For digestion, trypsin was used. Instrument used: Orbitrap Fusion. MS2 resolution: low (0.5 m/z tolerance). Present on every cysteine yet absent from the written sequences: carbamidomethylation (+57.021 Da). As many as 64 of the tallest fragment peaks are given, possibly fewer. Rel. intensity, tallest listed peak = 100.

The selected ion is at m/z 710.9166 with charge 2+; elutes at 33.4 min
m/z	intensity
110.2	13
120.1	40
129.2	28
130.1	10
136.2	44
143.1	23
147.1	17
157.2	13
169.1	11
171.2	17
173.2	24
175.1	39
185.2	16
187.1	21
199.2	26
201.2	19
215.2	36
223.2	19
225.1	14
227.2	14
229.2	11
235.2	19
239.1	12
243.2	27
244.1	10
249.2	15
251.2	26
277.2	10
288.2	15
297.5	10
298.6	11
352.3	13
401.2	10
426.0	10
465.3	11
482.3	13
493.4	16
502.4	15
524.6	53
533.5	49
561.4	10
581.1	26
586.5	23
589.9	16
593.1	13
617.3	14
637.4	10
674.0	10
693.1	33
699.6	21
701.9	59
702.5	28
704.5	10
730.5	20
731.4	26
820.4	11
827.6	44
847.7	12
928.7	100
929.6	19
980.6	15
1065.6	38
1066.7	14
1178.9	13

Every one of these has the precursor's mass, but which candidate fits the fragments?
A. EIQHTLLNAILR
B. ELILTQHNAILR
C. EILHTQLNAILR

Option C.

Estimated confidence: 99%
Annotated peaks: 110.2 -> Imm-H; 157.2 -> y1-H2O; 175.1 -> y1; 215.2 -> a2; 243.2 -> b2; 288.2 -> y2; 465.3 -> a4; 493.4 -> b4; 524.6 -> y9-H2O²⁺; 533.5 -> y9²⁺; 586.5 -> y5; 699.6 -> y6; 701.9 -> prec-H2O²⁺; 704.5 -> b6-H2O; 827.6 -> y7; 928.7 -> y8; 929.6 -> y8+i; 1065.6 -> y9; 1066.7 -> y9+i; 1178.9 -> y10